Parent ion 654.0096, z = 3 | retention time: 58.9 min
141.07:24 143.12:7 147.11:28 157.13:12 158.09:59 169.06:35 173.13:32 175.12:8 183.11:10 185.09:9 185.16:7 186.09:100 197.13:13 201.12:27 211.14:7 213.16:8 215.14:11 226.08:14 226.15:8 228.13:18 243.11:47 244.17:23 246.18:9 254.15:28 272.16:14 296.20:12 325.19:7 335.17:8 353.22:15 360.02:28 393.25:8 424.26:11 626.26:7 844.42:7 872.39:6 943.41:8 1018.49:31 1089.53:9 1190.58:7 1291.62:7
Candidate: NAGLTVLTTASSANHEFVK
Probability: 99%
PTMs: none
Theoretical neutral mass: 1959.0062 Da
Precursor error: +0.4 ppm
Bond coverage: 9 of 18
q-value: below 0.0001
Species: Priestia megaterium
Neutral mass: 1959.007 Da
Labelled peaks: y1 147.11, a2 158.09, b2-NH3 169.06, int(TV-CO) 173.13, int(TV-H2O) 183.11, int(VL-CO) 185.16, b2 186.09, y3 2+ 197.13, int(TV) 201.12, int(VL) 213.16, int(LT) 215.14, b3-NH3 226.08, b3 243.11, y2 246.18, int(GLT-H2O) 254.15, int(GLT) 272.16, y3 393.25, y9 1018.49, y10 1089.53, y11 1190.58, y12 1291.62

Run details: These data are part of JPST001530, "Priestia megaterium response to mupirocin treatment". The biological source of the sample is Priestia megaterium NBRC 15308 = ATCC 14581. The proteins were cleaved with trypsin. Spectra from Q Exactive.